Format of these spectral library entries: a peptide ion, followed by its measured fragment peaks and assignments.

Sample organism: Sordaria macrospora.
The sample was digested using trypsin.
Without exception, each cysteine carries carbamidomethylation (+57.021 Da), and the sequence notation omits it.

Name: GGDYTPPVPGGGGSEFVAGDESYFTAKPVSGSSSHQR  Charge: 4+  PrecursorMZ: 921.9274
265.111 (3)
266.185 (2)
286.103 (2)
294.181 (12) (internal PPV)
313.115 (3)
331.124 (4) (internal GGSE)
365.146 (3)
431.156 (2)
448.184 (2)
449.169 (3)
466.193 (6) (a5)
476.177 (7) (b5-H2O)
494.187 (15) (b5)
523.252 (2)
524.202 (3)
542.219 (5)
661.294 (2)
689.286 (5)
743.336 (2)
758.353 (3) (y7)
759.367 (4) (a8)
769.352 (7) (b8-H2O)
787.360 (19) (b8)
826.914 (2)
835.397 (10)
845.385 (8) (y8)
853.334 (2)
859.394 (5)
944.451 (2) (y9)
954.458 (2)
966.792 (3) (y29^3)
982.462 (13)
1023.485 (3) (y10-H2O)
1031.444 (2)
1041.504 (78) (y10)
1059.167 (3)
1065.173 (18)
1081.525 (10)
1152.565 (6)
1169.598 (12) (y11)
1240.639 (7) (y12)
1325.628 (2)
1328.570 (5) (b15)
1341.688 (7) (y13)
1450.167 (6)
1475.651 (2) (b16)
1476.645 (3) (b16 isotope)
1488.746 (10) (y14)
1651.816 (3) (y15)
1738.854 (7) (y16)
1867.901 (13) (y17)
1982.921 (8) (y18)
2021.934 (3) (y19-H2O)
2039.940 (55) (y19)
2092.937 (2)
2110.976 (72) (y20)
2210.043 (21) (y21)
2357.114 (10) (y22)
2486.132 (2) (y23)
2802.269 (2)
2881.323 (6) (y29-NH3)
2899.330 (60)
3094.411 (2) (y31)
3191.498 (100) (y32)
ID confidence: 95%
Close rivals: GGDTYPPVPGGGGSEFVAGDESYFTAKPVSGSSSHQR, 5%

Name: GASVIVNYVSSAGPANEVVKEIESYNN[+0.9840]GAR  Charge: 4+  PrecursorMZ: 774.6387
213.157 (7)
214.119 (10) (internal VN)
216.098 (15) (b3)
235.144 (5)
250.118 (10) (internal NY-CO)
269.161 (14)
278.113 (10) (internal NY)
283.140 (5) (internal PAN)
287.171 (9) (a4)
297.155 (32) (b4-H2O)
303.177 (65) (y3)
315.166 (19) (b4)
327.203 (8) (internal IVN)
339.202 (7)
343.162 (6) (internal NEV)
377.181 (27) (internal VNY)
400.254 (6) (a5)
410.238 (8) (b5-H2O)
412.181 (10) (internal PANE)
418.205 (19) (y4)
428.248 (10) (b5)
476.249 (6) (internal VNYV)
490.275 (8)
511.250 (9) (internal PANEV)
515.219 (7) (y5-NH3)
527.316 (5) (b6)
532.247 (21) (y5)
533.241 (6)
589.339 (6)
623.348 (5) (b7-H2O)
624.337 (5) (b7-NH3)
658.351 (5)
676.361 (6)
695.308 (17) (y6)
769.379 (5)
782.343 (46) (y7)
786.413 (13) (b8-H2O)
787.405 (14) (b8-NH3)
804.424 (13) (b8)
805.416 (6)
886.478 (6)
893.367 (5) (y8-H2O)
911.383 (53) (y8)
924.474 (4)
1024.471 (29) (y9)
1059.499 (5)
1088.997 (5)
1098.013 (12)
1147.050 (9)
1153.512 (42) (y10)
1169.583 (5)
1281.608 (45) (y11)
1380.677 (32) (y12)
1479.747 (16) (y13)
1722.824 (11) (y15)
1793.864 (11) (y16)
1889.857 (6)
1890.915 (60) (y17)
1930.913 (9) (y18-NH3)
1947.931 (100) (y18)
2018.973 (37) (y19)
2106.005 (28) (y20)
2175.005 (12)
2193.042 (91) (y21)
ID confidence: 99%

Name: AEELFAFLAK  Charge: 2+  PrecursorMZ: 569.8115
82.222 (1)
84.045 (7) (imm E-H2O)
84.081 (4) (imm K-NH3)
86.097 (42) (imm L/I)
102.055 (20) (imm E)
120.081 (27) (imm F)
129.103 (8) (y1-H2O)
130.087 (4) (y1-NH3)
136.076 (5)
143.118 (12)
147.113 (12) (y1)
155.081 (22)
157.133 (1) (internal LA-CO)
159.091 (2)
171.113 (5)
173.092 (92) (a2)
185.126 (2) (internal LA)
191.118 (3) (internal FA-CO)
197.128 (6)
200.138 (4) (y2-H2O)
201.087 (100) (b2)
215.139 (10) (internal EL-CO)
218.150 (18) (y2)
219.113 (11) (internal FA)
231.098 (1) (internal EE-CO)
233.165 (3) (internal LF-CO)
241.081 (3) (internal EE-H2O)
243.133 (5) (internal EL)
259.093 (5) (internal EE)
261.159 (6) (internal LF)
279.133 (3)
312.119 (2) (b3-H2O)
321.157 (2)
330.129 (32) (b3)
331.234 (21) (y3)
332.196 (18) (internal LFA)
344.142 (1)
354.166 (4)
366.181 (15) (internal FAF)
372.188 (8) (internal ELF-H2O)
390.201 (7) (internal ELF)
403.232 (8) (internal AFLA)
437.218 (1)
443.225 (12)
451.270 (3)
461.238 (7) (internal ELFA)
478.303 (24) (y4)
479.262 (8) (internal LFAF)
505.279 (3)
549.338 (39) (y5)
550.305 (6)
580.309 (2)
590.293 (4)
592.347 (1)
608.304 (8)
623.354 (2)
624.347 (3)
696.407 (61) (y6)
809.490 (29) (y7)
920.516 (9) (y8-H2O)
938.536 (47) (y8)
1013.365 (2)
1067.548 (2)
1118.980 (2)
ID confidence: 99%

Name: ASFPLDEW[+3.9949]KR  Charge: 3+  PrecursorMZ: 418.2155
113.071 (4)
120.081 (66) (imm F)
131.081 (13) (a2)
159.076 (9) (b2)
175.119 (10) (y1)
183.149 (23) (internal PL-CO)
207.112 (15) (internal SF-CO)
211.143 (8) (internal PL)
217.097 (1) (internal SF-H2O)
217.133 (4) (internal FP-CO)
235.108 (2) (internal SF)
245.128 (2) (internal FP)
288.134 (4) (b3-H2O)
303.214 (3) (y2)
316.502 (2) (y7^3)
326.170 (5) (internal PLD)
369.180 (1) (y5^2)
425.724 (6) (y6^2)
455.210 (1) (internal PLDE)
465.244 (2) (y7-H2O^2)
476.264 (2) (y3-NH3)
493.287 (5) (y3)
622.329 (10) (y4)
645.292 (1) (internal PLDEW[+3.9949])
720.331 (1) (y5-NH3)
737.356 (46) (y5)
773.378 (2) (internal PLDEW[+3.9949]K)
850.444 (31) (y6)
947.493 (100) (y7)
1094.561 (8) (y8)
ID confidence: 90%